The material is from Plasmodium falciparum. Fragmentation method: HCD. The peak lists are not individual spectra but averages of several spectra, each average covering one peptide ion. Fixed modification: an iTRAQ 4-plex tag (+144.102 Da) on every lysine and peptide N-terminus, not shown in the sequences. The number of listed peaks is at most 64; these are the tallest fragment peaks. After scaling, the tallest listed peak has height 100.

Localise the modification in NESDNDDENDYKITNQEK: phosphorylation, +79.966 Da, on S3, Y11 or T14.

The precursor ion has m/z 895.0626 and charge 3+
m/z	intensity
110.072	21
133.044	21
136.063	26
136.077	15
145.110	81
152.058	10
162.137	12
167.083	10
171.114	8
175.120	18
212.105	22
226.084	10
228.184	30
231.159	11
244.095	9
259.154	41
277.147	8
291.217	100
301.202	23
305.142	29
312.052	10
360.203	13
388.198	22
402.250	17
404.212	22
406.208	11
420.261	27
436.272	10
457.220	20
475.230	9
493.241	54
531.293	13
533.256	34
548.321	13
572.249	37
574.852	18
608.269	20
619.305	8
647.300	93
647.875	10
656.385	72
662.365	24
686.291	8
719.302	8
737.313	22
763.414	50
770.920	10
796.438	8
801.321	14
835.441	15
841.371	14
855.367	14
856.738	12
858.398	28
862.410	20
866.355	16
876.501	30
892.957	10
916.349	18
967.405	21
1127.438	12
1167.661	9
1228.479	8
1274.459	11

The modification is placed on S3, which gives NES(+79.97)DNDDENDYKITNQEK. S3 accounts for y8 2+ at 656.385, y11 2+ at 835.441 and y12 2+ at 892.957, which Y11 cannot do. There is a fit between y8 2+ at 656.385, y5 at 763.414 and y6 at 876.501 and S3, and none between y8 2+ at 656.385, y5 at 763.414 and y6 at 876.501 and T14.

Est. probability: 0.99
Interpreted peaks: y1 291.217; y2 420.261; y3 548.321; y4 662.365; y5 763.414; y6 876.501; y7 2+ 574.852; y8 2+ 656.385; y10 2+ 770.920; y11 2+ 835.441; y12 2+ 892.957; b1 259.154; b2 388.198; y2-H2O 402.250; y3-NH3 531.293; y8-NH3 2+ 647.875; b3-H3PO4 457.220; b4-H3PO4 572.249; b5-H3PO4 686.291; b6-H3PO4 801.321; b7-H3PO4 916.349; b10-H3PO4 1274.459; b12-H3PO4 2+ 855.367; a1 231.159; a2 360.203; precursor-H3PO4 3+ 862.410; int(EN-H2O) 226.084; int(EN) 244.095; int(YK) 436.272; imm. Y 136.077; intact tag 145.110